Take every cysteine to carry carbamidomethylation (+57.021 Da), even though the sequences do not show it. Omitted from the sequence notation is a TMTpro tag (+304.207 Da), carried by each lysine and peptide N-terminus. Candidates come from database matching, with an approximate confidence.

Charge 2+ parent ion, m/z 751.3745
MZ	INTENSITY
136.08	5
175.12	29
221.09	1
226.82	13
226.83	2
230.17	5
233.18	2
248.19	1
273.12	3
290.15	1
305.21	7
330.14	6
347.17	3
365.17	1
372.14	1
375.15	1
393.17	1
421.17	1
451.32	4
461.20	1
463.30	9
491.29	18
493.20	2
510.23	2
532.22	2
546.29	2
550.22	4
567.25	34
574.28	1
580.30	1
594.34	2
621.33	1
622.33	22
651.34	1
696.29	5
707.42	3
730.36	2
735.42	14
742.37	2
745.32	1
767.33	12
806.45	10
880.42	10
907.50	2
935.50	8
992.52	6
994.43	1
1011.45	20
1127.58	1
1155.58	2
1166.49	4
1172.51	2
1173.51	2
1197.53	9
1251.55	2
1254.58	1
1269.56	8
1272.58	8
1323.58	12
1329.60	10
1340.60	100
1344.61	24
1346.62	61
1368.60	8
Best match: WMIAEGYGDR
Assignment confidence: confident, 99%
PTMs: only the fixed ones; Elemental formula: C61[13C]7H101N15[15N]2O19S; Calculated monoisotopic mass: 1500.7356 Da; Explained intensity: 45%
Explained peaks: 175.12 (y1+) | 290.15 (y2+) | 347.17 (y3+) | 510.23 (y4+) | 567.25 (y5+) | 696.29 (y6+) | 767.33 (y7+) | 880.42 (y8+) | 1011.45 (y9+) | 491.29 (b1+) | 622.33 (b2+) | 735.42 (b3+) | 806.45 (b4+) | 935.50 (b5+) | 992.52 (b6+) | 1155.58 (b7+) | 273.12 (y2-NH3+) | 330.14 (y3-NH3+) | 493.20 (y4-NH3+) | 550.22 (y5-NH3+) | 994.43 (y9-NH3+) | 463.30 (a1+) | 594.34 (a2+) | 707.42 (a3+) | 907.50 (a5+) | 1127.58 (a7+) | 742.37 (prec-H2O++) | 221.09 (internal-GY) | 421.17 (internal-AEGY) | 136.08 (immonium Y) | 305.21 (tag ion)

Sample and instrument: The proteins were cleaved with trypsin. Instrument for these spectra: Orbitrap Fusion Lumos.